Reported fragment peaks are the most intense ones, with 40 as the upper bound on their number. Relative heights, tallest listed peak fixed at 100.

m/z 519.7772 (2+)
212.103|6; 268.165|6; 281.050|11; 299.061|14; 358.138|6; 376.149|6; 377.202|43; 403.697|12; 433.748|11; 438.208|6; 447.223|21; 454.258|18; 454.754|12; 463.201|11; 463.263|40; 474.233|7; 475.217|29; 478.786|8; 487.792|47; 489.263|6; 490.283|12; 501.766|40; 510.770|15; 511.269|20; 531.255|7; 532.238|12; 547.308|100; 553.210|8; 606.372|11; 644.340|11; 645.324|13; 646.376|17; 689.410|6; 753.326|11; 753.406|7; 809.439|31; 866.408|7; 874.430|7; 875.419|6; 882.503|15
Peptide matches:
1. QTYVGITEK	firm, 99%
Mods: none
Backbone bonds with an ion: 5 of 8
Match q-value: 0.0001
Protein's organism: Homo sapiens
Neutral mass: 1037.540 Da
Fragment matches:
y3 +TEK 377.202
y4 +I 490.283
y5 +G 547.308
y6 +V 646.376
y7 +Y 809.439
b2-18 212.103
b3-17 376.149
b4-18 474.233
b4-17 475.217
b5-18 531.255
b5-17 532.238
b6-18 644.340
b6-17 645.324
b8-18 874.430
b8-17 875.419
precursor-18^2 510.770

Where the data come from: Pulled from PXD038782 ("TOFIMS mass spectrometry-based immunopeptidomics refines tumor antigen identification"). In terms of species, the sample is from Homo sapiens. Experimental condition: extract: HLA ligand immunoaffinity purification; method: Orbitrap Fusion Lumos DDA. Data were acquired on peptides that had not been treated with a protease. The spectra were recorded with CID fragmentation.